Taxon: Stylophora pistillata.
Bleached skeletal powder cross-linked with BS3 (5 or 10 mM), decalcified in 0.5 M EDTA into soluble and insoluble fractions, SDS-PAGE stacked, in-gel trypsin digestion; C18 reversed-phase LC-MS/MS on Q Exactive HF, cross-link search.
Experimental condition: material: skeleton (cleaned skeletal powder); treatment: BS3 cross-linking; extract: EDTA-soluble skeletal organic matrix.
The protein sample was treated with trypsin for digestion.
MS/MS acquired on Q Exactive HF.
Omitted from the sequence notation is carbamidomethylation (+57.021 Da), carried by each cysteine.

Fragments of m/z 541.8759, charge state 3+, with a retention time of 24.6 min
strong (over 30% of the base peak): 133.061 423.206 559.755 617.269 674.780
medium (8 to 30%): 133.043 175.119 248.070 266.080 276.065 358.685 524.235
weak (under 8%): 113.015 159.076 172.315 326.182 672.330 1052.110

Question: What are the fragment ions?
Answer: immonium C(cam) = 133.043; internal AS = 159.076; y1 = 175.119; a2 = 248.070; b2 = 276.065; y3-NH3 = 326.182; y6++ = 358.685; y7++ = 423.206; y9++ = 524.235; y10++ = 559.755; y11++ = 617.269; y12++ = 674.780

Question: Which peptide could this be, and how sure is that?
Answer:
1. DCDDASDERGCPAR	0.99

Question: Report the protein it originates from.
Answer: Prolow-density lipoprotein receptor-related protein 1 (Lrp1, A0A2B4SF45), residues 3408 to 3421.

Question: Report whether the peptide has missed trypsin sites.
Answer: 1; cleavage was missed after R9.

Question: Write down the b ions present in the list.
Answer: b2.

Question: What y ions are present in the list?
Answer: y1, y6, y7, y9, y10, y11 and y12.